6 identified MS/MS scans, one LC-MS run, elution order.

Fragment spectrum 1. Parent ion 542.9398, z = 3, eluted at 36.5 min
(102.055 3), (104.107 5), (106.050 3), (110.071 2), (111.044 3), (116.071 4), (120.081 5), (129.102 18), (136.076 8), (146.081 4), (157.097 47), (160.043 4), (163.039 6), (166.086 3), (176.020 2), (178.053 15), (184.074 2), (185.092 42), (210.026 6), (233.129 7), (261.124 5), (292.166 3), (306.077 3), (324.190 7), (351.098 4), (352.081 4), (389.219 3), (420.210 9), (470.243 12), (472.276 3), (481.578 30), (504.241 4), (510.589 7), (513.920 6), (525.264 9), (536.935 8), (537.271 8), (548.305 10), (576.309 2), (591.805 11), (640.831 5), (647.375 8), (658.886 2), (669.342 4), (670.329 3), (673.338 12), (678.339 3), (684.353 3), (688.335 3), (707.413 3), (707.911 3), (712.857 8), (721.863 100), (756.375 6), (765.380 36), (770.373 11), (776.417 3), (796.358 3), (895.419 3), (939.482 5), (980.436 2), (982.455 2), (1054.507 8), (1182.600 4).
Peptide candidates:
1. PSPYKDYEVKKEGS | 0.99
Theoretical neutral mass: 1625.7937 Da
Observed mass: 1625.798 Da
Order not fixed by the main ion series: K11-G13
Peak assignments:
(102.055 3) [E immonium], (104.107 5) [unassigned], (106.050 3) [y1+], (110.071 2) [unassigned], (111.044 3) [unassigned], (116.071 4) [unassigned], (120.081 5) [unassigned], (129.102 18) [unassigned], (136.076 8) [Y immonium], (146.081 4) [unassigned], (157.097 47) [a2+], (160.043 4) [unassigned], (163.039 6) [unassigned], (166.086 3) [unassigned], (176.020 2) [unassigned], (178.053 15) [unassigned], (184.074 2) [unassigned], (185.092 42) [b2+], (210.026 6) [unassigned], (233.129 7) [internal PY-CO], (261.124 5) [internal PY], (292.166 3) [internal YK], (306.077 3) [unassigned], (324.190 7) [y6++], (351.098 4) [unassigned], (352.081 4) [unassigned], (389.219 3) [internal PYK], (420.210 9) [y4+], (470.243 12) [y8++], (472.276 3) [unassigned], (481.578 30) [y12+++], (504.241 4) [unassigned], (510.589 7) [y13+++], (513.920 6) [unassigned], (525.264 9) [unassigned], (536.935 8) [precursor-H2O+++], (537.271 8) [precursor-H2O+++ M+1], (548.305 10) [y5+], (576.309 2) [unassigned], (591.805 11) [y10++], (640.831 5) [unassigned], (647.375 8) [y6+], (658.886 2) [unassigned], (669.342 4) [unassigned], (670.329 3) [unassigned], (673.338 12) [y11++], (678.339 3) [unassigned], (684.353 3) [unassigned], (688.335 3) [b6+], (707.413 3) [unassigned], (707.911 3) [unassigned], (712.857 8) [y12-H2O++], (721.863 100) [y12++], (756.375 6) [y13-H2O++], (765.380 36) [y13++], (770.373 11) [unassigned], (776.417 3) [y7+], (796.358 3) [internal PYKDYE], (895.419 3) [unassigned], (939.482 5) [y8+], (980.436 2) [b8+], (982.455 2) [unassigned], (1054.507 8) [y9+], (1182.600 4) [y10+].

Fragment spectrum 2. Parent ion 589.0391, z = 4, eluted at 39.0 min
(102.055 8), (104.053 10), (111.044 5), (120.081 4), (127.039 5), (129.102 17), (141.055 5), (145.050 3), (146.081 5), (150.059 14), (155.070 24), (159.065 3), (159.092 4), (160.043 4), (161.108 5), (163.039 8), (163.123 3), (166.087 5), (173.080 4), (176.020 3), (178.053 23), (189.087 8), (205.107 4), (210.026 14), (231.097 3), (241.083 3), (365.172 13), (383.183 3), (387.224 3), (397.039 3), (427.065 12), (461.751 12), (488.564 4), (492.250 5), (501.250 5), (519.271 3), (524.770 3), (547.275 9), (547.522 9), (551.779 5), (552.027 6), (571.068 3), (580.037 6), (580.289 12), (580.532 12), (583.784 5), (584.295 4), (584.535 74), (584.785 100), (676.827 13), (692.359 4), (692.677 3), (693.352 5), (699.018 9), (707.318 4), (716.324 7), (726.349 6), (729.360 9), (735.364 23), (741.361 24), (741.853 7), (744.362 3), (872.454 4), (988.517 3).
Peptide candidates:
1. EEERLSKEWEDSKRWSKM | 0.99
Theoretical neutral mass: 2352.1168 Da
Observed mass: 2352.127 Da
Order not fixed by the main ion series: E3-S6, E10-D11, S12-K17
Peak assignments:
(102.055 8) [a1+], (104.053 10) [M immonium], (111.044 5) [unassigned], (120.081 4) [unassigned], (127.039 5) [unassigned], (129.102 17) [unassigned], (141.055 5) [unassigned], (145.050 3) [unassigned], (146.081 5) [unassigned], (150.059 14) [y1+], (155.070 24) [unassigned], (159.065 3) [unassigned], (159.092 4) [W immonium], (160.043 4) [unassigned], (161.108 5) [unassigned], (163.039 8) [unassigned], (163.123 3) [unassigned], (166.087 5) [unassigned], (173.080 4) [unassigned], (176.020 3) [unassigned], (178.053 23) [unassigned], (189.087 8) [unassigned], (205.107 4) [unassigned], (210.026 14) [unassigned], (231.097 3) [a2+], (241.083 3) [b2-H2O+], (365.172 13) [unassigned], (383.183 3) [unassigned], (387.224 3) [unassigned], (397.039 3) [unassigned], (427.065 12) [unassigned], (461.751 12) [y7++], (488.564 4) [unassigned], (492.250 5) [b8-H2O++], (501.250 5) [b8++], (519.271 3) [unassigned], (524.770 3) [unassigned], (547.275 9) [unassigned], (547.522 9) [unassigned], (551.779 5) [unassigned], (552.027 6) [unassigned], (571.068 3) [unassigned], (580.037 6) [unassigned], (580.289 12) [unassigned], (580.532 12) [unassigned], (583.784 5) [y9++], (584.295 4) [unassigned], (584.535 74) [precursor-H2O++++], (584.785 100) [precursor-NH3++++], (676.827 13) [y10++], (692.359 4) [unassigned], (692.677 3) [unassigned], (693.352 5) [unassigned], (699.018 9) [y16+++], (707.318 4) [b11-H2O++], (716.324 7) [b11++], (726.349 6) [b6-H2O+], (729.360 9) [unassigned], (735.364 23) [b17+++], (741.361 24) [unassigned], (741.853 7) [unassigned], (744.362 3) [b6+], (872.454 4) [b7+], (988.517 3) [unassigned].

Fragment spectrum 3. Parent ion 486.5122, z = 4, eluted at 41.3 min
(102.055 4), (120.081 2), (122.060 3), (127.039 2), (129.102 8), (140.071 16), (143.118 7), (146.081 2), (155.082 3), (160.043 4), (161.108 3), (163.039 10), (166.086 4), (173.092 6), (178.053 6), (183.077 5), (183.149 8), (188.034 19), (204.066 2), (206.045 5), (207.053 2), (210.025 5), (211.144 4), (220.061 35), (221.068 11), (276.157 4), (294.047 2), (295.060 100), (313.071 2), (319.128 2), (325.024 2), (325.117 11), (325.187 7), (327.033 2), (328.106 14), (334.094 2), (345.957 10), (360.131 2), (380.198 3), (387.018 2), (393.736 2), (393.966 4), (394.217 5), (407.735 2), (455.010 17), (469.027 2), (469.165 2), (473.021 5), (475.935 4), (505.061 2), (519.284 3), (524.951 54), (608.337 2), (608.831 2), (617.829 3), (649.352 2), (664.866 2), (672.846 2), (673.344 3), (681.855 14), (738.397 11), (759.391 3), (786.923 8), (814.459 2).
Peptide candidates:
1. EAGLPLQVRGYPEEKKE | 0.90
Theoretical neutral mass: 1942.0160 Da
Observed mass: 1942.020 Da
Order not fixed by the main ion series: E1-L4, V8-Y11, P12-K15, K16-E17
Peak assignments:
(102.055 4) [a1+], (120.081 2) [unassigned], (122.060 3) [unassigned], (127.039 2) [unassigned], (129.102 8) [unassigned], (140.071 16) [unassigned], (143.118 7) [unassigned], (146.081 2) [unassigned], (155.082 3) [unassigned], (160.043 4) [unassigned], (161.108 3) [unassigned], (163.039 10) [unassigned], (166.086 4) [unassigned], (173.092 6) [a2+], (178.053 6) [unassigned], (183.077 5) [b2-H2O+], (183.149 8) [unassigned], (188.034 19) [unassigned], (204.066 2) [unassigned], (206.045 5) [unassigned], (207.053 2) [unassigned], (210.025 5) [unassigned], (211.144 4) [unassigned], (220.061 35) [unassigned], (221.068 11) [unassigned], (276.157 4) [y2+], (294.047 2) [unassigned], (295.060 100) [unassigned], (313.071 2) [unassigned], (319.128 2) [unassigned], (325.024 2) [unassigned], (325.117 11) [unassigned], (325.187 7) [unassigned], (327.033 2) [unassigned], (328.106 14) [unassigned], (334.094 2) [unassigned], (345.957 10) [unassigned], (360.131 2) [unassigned], (380.198 3) [y6++], (387.018 2) [unassigned], (393.736 2) [unassigned], (393.966 4) [unassigned], (394.217 5) [unassigned], (407.735 2) [unassigned], (455.010 17) [unassigned], (469.027 2) [unassigned], (469.165 2) [unassigned], (473.021 5) [unassigned], (475.935 4) [unassigned], (505.061 2) [unassigned], (519.284 3) [unassigned], (524.951 54) [y13+++], (608.337 2) [unassigned], (608.831 2) [unassigned], (617.829 3) [y10++], (649.352 2) [unassigned], (664.866 2) [unassigned], (672.846 2) [y11-H2O++], (673.344 3) [y11-NH3++], (681.855 14) [y11++], (738.397 11) [y12++], (759.391 3) [y6+], (786.923 8) [y13++], (814.459 2) [unassigned].

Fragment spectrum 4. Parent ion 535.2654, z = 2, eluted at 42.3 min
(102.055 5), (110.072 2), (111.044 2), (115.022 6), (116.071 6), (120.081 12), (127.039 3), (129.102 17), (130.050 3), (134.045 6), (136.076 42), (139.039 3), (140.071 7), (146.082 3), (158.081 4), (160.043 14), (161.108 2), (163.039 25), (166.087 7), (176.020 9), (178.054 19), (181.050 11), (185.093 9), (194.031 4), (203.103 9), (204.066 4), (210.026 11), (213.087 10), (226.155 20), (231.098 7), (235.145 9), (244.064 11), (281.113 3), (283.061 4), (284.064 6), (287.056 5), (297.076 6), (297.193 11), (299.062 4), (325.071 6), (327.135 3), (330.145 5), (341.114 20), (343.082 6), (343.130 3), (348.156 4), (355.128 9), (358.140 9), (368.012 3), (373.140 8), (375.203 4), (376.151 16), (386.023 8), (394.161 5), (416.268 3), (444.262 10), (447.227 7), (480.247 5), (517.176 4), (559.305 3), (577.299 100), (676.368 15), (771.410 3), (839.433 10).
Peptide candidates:
1. ETYVPKAFD | 0.99
Theoretical neutral mass: 1068.5128 Da
Observed mass: 1068.516 Da
Order not fixed by the main ion series: E1-T2, K6-A7
Peak assignments:
(102.055 5) [a1+], (110.072 2) [unassigned], (111.044 2) [unassigned], (115.022 6) [unassigned], (116.071 6) [unassigned], (120.081 12) [F immonium], (127.039 3) [unassigned], (129.102 17) [unassigned], (130.050 3) [unassigned], (134.045 6) [y1+], (136.076 42) [Y immonium], (139.039 3) [unassigned], (140.071 7) [unassigned], (146.082 3) [unassigned], (158.081 4) [unassigned], (160.043 14) [unassigned], (161.108 2) [unassigned], (163.039 25) [unassigned], (166.087 7) [unassigned], (176.020 9) [unassigned], (178.054 19) [unassigned], (181.050 11) [unassigned], (185.093 9) [unassigned], (194.031 4) [unassigned], (203.103 9) [a2+], (204.066 4) [unassigned], (210.026 11) [unassigned], (213.087 10) [b2-H2O+], (226.155 20) [internal PK], (231.098 7) [b2+], (235.145 9) [unassigned], (244.064 11) [unassigned], (281.113 3) [y2+], (283.061 4) [unassigned], (284.064 6) [unassigned], (287.056 5) [unassigned], (297.076 6) [unassigned], (297.193 11) [internal PKA], (299.062 4) [unassigned], (325.071 6) [unassigned], (327.135 3) [unassigned], (330.145 5) [unassigned], (341.114 20) [unassigned], (343.082 6) [unassigned], (343.130 3) [unassigned], (348.156 4) [unassigned], (355.128 9) [unassigned], (358.140 9) [unassigned], (368.012 3) [unassigned], (373.140 8) [unassigned], (375.203 4) [unassigned], (376.151 16) [b3-H2O+], (386.023 8) [unassigned], (394.161 5) [b3+], (416.268 3) [unassigned], (444.262 10) [internal PKAF], (447.227 7) [unassigned], (480.247 5) [y4+], (517.176 4) [unassigned], (559.305 3) [unassigned], (577.299 100) [y5+], (676.368 15) [y6+], (771.410 3) [b7-H2O+], (839.433 10) [y7+].

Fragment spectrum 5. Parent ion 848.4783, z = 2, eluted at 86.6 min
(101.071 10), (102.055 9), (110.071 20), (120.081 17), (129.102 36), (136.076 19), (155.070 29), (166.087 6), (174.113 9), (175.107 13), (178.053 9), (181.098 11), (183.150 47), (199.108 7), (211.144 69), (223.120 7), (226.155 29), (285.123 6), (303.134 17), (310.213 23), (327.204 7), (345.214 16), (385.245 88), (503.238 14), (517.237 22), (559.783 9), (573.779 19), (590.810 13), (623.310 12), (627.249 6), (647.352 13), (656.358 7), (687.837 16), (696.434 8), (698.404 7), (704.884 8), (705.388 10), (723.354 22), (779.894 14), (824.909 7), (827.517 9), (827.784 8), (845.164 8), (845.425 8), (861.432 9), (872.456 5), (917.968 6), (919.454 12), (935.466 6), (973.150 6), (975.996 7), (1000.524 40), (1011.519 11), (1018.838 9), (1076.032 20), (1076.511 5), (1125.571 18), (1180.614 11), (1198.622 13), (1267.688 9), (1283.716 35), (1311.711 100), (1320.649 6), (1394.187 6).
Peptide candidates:
1. LRWELSSQPTIPIVG | 0.99
Theoretical neutral mass: 1694.9356 Da
Observed mass: 1694.942 Da
Order not fixed by the main ion series: L1-L5, P9-T10, V14-G15
Peak assignments:
(101.071 10) [Q immonium], (102.055 9) [E immonium], (110.071 20) [unassigned], (120.081 17) [unassigned], (129.102 36) [unassigned], (136.076 19) [unassigned], (155.070 29) [unassigned], (166.087 6) [unassigned], (174.113 9) [unassigned], (175.107 13) [y2+], (178.053 9) [unassigned], (181.098 11) [unassigned], (183.150 47) [unassigned], (199.108 7) [unassigned], (211.144 69) [unassigned], (223.120 7) [unassigned], (226.155 29) [unassigned], (285.123 6) [unassigned], (303.134 17) [unassigned], (310.213 23) [internal PIV], (327.204 7) [unassigned], (345.214 16) [unassigned], (385.245 88) [y4+], (503.238 14) [unassigned], (517.237 22) [unassigned], (559.783 9) [unassigned], (573.779 19) [unassigned], (590.810 13) [b10-H2O++], (623.310 12) [unassigned], (627.249 6) [unassigned], (647.352 13) [b11-H2O++], (656.358 7) [b11++], (687.837 16) [unassigned], (696.434 8) [y7+], (698.404 7) [b5+], (704.884 8) [b12++], (705.388 10) [b12++ M+1], (723.354 22) [unassigned], (779.894 14) [unassigned], (824.909 7) [unassigned], (827.517 9) [unassigned], (827.784 8) [unassigned], (845.164 8) [unassigned], (845.425 8) [unassigned], (861.432 9) [unassigned], (872.456 5) [b7+], (917.968 6) [unassigned], (919.454 12) [unassigned], (935.466 6) [unassigned], (973.150 6) [unassigned], (975.996 7) [unassigned], (1000.524 40) [b8+], (1011.519 11) [unassigned], (1018.838 9) [unassigned], (1076.032 20) [unassigned], (1076.511 5) [unassigned], (1125.571 18) [unassigned], (1180.614 11) [b10-H2O+], (1198.622 13) [b10+], (1267.688 9) [unassigned], (1283.716 35) [a11+], (1311.711 100) [b11+], (1320.649 6) [unassigned], (1394.187 6) [unassigned].

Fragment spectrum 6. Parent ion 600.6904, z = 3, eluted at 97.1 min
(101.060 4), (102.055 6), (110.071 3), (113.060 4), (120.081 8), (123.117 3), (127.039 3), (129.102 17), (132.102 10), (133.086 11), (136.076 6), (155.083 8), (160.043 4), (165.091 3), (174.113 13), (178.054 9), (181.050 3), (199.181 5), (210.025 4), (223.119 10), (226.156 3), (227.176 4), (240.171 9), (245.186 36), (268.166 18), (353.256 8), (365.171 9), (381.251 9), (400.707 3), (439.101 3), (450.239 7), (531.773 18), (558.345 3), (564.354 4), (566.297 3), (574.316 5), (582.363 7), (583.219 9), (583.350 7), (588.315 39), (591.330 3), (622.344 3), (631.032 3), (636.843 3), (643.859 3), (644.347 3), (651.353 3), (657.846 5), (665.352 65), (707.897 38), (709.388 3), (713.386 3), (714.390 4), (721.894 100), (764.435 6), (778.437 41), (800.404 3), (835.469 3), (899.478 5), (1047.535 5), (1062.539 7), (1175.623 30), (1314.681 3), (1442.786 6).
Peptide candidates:
1. KPPNEPHVYLPGLIIL | 0.90
Theoretical neutral mass: 1799.0345 Da
Observed mass: 1799.049 Da
Order not fixed by the main ion series: K1-P2, P3-E5, P6-H7
Peak assignments:
(101.060 4) [unassigned], (102.055 6) [E immonium], (110.071 3) [H immonium], (113.060 4) [unassigned], (120.081 8) [unassigned], (123.117 3) [unassigned], (127.039 3) [unassigned], (129.102 17) [unassigned], (132.102 10) [y1+], (133.086 11) [unassigned], (136.076 6) [Y immonium], (155.083 8) [internal PG], (160.043 4) [unassigned], (165.091 3) [unassigned], (174.113 13) [unassigned], (178.054 9) [unassigned], (181.050 3) [unassigned], (199.181 5) [unassigned], (210.025 4) [unassigned], (223.119 10) [unassigned], (226.156 3) [b2+], (227.176 4) [y2-H2O+], (240.171 9) [unassigned], (245.186 36) [y2+], (268.166 18) [internal LPG], (353.256 8) [unassigned], (365.171 9) [unassigned], (381.251 9) [internal LPGL], (400.707 3) [b7++], (439.101 3) [unassigned], (450.239 7) [b8++], (531.773 18) [b9++], (558.345 3) [unassigned], (564.354 4) [unassigned], (566.297 3) [b5+], (574.316 5) [unassigned], (582.363 7) [unassigned], (583.219 9) [unassigned], (583.350 7) [unassigned], (588.315 39) [b10++], (591.330 3) [unassigned], (622.344 3) [unassigned], (631.032 3) [unassigned], (636.843 3) [b11++], (643.859 3) [unassigned], (644.347 3) [unassigned], (651.353 3) [unassigned], (657.846 5) [unassigned], (665.352 65) [b12++], (707.897 38) [unassigned], (709.388 3) [unassigned], (713.386 3) [b13-NH3++], (714.390 4) [unassigned], (721.894 100) [b13++], (764.435 6) [unassigned], (778.437 41) [b14++], (800.404 3) [b7+], (835.469 3) [unassigned], (899.478 5) [b8+], (1047.535 5) [unassigned], (1062.539 7) [b9+], (1175.623 30) [b10+], (1314.681 3) [unassigned], (1442.786 6) [b13+].

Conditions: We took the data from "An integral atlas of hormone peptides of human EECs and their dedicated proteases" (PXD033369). The sample is from Homo sapiens. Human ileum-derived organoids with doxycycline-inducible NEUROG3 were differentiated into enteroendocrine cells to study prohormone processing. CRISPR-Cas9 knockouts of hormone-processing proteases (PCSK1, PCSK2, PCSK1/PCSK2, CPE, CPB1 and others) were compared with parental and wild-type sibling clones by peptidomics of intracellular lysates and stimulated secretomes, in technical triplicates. Digestion: none; peptides measured without protease treatment. Instrument: Orbitrap Exploris 480.